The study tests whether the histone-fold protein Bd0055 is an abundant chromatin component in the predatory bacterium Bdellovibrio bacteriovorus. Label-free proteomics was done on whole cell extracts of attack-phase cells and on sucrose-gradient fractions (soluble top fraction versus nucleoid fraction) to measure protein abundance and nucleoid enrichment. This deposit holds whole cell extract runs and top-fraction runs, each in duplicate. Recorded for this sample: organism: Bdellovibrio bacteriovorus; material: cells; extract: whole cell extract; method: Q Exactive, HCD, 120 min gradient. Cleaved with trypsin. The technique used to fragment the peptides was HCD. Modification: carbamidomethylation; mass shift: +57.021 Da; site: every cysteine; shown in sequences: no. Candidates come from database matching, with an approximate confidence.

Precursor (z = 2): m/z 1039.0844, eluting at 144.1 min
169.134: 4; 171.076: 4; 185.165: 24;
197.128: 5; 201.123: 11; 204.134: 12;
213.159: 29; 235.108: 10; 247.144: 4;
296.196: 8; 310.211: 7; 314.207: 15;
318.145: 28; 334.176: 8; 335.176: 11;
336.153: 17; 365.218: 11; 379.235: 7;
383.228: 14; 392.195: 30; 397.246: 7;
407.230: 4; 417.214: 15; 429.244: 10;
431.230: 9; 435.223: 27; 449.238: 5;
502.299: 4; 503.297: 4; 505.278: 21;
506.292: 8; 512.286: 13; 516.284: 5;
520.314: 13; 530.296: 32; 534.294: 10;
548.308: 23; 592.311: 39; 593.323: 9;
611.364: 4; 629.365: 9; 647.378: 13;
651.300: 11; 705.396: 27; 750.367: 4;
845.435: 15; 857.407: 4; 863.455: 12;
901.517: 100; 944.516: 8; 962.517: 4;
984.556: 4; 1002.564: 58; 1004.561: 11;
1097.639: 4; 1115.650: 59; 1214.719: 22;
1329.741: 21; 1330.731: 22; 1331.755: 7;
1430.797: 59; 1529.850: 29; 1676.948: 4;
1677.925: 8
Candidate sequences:
1) IVTSFVTDVLTPVLSLGMGK | 0.99
Formula: C95H161N21O28S; Share of listed intensity explained: 81%; Cleavages seen: 15 of 19
Fragment matches: 169.134 -> int(PV-CO) | 185.165 -> a2 | 197.128 -> int(PV) | 201.123 -> int(VT) | 204.134 -> y2 | 213.159 -> b2 | 235.108 -> int(SF) | 247.144 -> int(FV) | 296.196 -> b3-H2O | 310.211 -> int(PVL) | 314.207 -> b3 | 318.145 -> y3-NH3 | 334.176 -> int(SFV) | 335.176 -> y3 | 336.153 -> int(TSF) | 383.228 -> b4-H2O | 392.195 -> y4 | 397.246 -> int(PVLS) | 435.223 -> int(VTSF) | 505.278 -> y5 | 520.314 -> a5 | 530.296 -> b5-H2O | 548.308 -> b5 | 592.311 -> y6 | 629.365 -> b6-H2O | 647.378 -> b6 | 705.396 -> y7 | 845.435 -> b8-H2O | 863.455 -> b8 | 901.517 -> y9 | 944.516 -> b9-H2O | 962.517 -> b9 | 984.556 -> y10-H2O | 1002.564 -> y10 | 1097.639 -> y11-H2O | 1115.650 -> y11 | 1214.719 -> y12 | 1329.741 -> y13 | 1430.797 -> y14 | 1529.850 -> y15